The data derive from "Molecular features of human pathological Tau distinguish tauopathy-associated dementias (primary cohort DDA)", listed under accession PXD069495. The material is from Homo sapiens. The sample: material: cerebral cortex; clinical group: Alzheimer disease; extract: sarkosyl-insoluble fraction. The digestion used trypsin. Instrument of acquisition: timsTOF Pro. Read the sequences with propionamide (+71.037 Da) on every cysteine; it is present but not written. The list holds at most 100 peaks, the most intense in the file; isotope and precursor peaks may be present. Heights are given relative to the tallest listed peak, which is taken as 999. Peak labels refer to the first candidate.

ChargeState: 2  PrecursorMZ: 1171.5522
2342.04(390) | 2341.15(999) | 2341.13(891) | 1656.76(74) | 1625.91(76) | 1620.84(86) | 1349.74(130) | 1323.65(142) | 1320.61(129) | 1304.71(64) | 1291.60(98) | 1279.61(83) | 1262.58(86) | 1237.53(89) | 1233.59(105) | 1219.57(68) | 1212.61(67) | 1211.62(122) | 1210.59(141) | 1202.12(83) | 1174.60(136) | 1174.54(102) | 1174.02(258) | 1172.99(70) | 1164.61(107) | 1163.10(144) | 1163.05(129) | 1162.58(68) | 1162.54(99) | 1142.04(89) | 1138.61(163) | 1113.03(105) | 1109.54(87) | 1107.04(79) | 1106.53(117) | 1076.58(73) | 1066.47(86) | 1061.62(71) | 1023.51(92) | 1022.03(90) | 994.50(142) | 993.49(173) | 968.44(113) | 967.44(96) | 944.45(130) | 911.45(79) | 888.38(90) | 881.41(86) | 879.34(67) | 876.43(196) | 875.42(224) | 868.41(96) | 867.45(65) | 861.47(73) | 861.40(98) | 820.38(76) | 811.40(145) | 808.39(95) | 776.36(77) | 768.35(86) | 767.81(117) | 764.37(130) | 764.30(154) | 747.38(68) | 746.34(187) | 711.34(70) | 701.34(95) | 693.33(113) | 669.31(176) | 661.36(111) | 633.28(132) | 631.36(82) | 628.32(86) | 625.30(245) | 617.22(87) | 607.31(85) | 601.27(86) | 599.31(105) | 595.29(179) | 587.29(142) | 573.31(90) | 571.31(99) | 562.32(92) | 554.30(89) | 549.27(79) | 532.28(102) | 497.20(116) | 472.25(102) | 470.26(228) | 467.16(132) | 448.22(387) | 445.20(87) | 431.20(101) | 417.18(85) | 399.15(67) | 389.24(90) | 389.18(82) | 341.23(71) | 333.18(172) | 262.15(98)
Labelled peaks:
y2 +DK	262.15
y3 +W	448.22
y4 +F	595.29
y9	1233.59
b3 +LNI	341.23
b4 +E	470.26
b5 +E	599.31
b7 +FE	875.42
b9 +FS	1109.54
y3-NH3	431.20
b10-H2O	1219.57
b7 M+1	876.43
Candidate: LNIEEFEFSQSYLFFWDK
Certainty: probable, 90%
Monoisotopic mass: 2341.0943 Da; Mass error: -1.9 ppm; Precursor neutral mass: 2341.090 Da; Order taken from the database: L1-I3, F6-E7, F8-S9, Q10-F14, D17-K18